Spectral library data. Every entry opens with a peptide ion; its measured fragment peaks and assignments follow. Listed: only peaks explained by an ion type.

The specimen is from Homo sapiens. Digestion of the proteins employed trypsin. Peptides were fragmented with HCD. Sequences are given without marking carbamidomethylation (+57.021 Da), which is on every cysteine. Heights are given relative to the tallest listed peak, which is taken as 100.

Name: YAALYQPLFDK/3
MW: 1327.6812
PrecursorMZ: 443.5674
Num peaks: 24
101.072 20 imm. Q
120.081 49 imm. F
129.103 27 y_1-H2O
130.087 12 y_1-NH3
136.076 100 imm. Y
147.113 22 y_1
183.150 21 int(PL-CO)
207.113 13 a_2
211.145 22 int(PL)
235.108 39 b_2
256.166 7 int(AAL)
262.140 23 y_2
292.130 5 int(YQ)
306.145 66 b_3
310.177 14 y_5++
348.192 6 int(ALY)
358.213 7 int(PLF)
391.235 15 a_4
409.209 33 y_3
419.230 19 b_4
473.240 9 int(PLFD)
522.295 11 y_4
619.346 42 y_5
730.376 9 y_6-NH3
ID confidence: 0.99